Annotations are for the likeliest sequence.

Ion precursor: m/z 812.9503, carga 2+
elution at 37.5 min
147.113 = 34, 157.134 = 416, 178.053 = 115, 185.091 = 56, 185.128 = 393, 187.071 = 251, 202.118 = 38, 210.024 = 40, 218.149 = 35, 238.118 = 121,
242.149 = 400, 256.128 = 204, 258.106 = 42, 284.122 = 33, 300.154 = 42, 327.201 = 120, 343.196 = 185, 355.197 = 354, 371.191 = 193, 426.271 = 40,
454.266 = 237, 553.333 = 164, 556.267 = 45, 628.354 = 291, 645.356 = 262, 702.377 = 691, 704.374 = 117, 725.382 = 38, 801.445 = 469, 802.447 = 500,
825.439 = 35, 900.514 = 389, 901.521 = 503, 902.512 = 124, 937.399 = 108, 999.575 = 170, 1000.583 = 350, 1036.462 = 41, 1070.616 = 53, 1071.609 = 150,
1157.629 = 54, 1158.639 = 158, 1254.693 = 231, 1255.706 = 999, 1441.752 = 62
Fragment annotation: y1 147.113, y2 218.149, y7 645.356, y8 702.377, y9 801.445, y10 900.514, y11 999.575, y12 1070.616, y14 1254.693, b2 185.128, b3 242.149, b4 371.191, b8 725.382, a2 157.134, a4 343.196, internal PS 185.091, internal GE 187.071, internal PSA-H2O 238.118, internal PSA 256.128, internal GEP 284.122, internal LGE 300.154, internal PSAV 355.197, internal PSAVV 454.266, internal PSAVVV 553.333
First choice: ALGEPSAVVVGPTGTAAK, high
Modifications: none; Calculated monoisotopic mass: 1623.8832 Da; Precursor error: +1.8 ppm; Bond coverage: 11 of 17; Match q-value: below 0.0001; Source protein: Electron transfer flavoprotein alpha subunit (RAM_08405, A0A9R0NT91); Location: 28-45; Protein's organism: Amycolatopsis mediterranei; Order not shown by the fragments: A1-L2, P5-S6, P12-A16

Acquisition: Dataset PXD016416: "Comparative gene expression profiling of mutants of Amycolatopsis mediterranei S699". The sample is from Amycolatopsis mediterranei S699. Sample details: material: cells. Proteins were subjected to digestion with trypsin. MS/MS acquired on Q Exactive.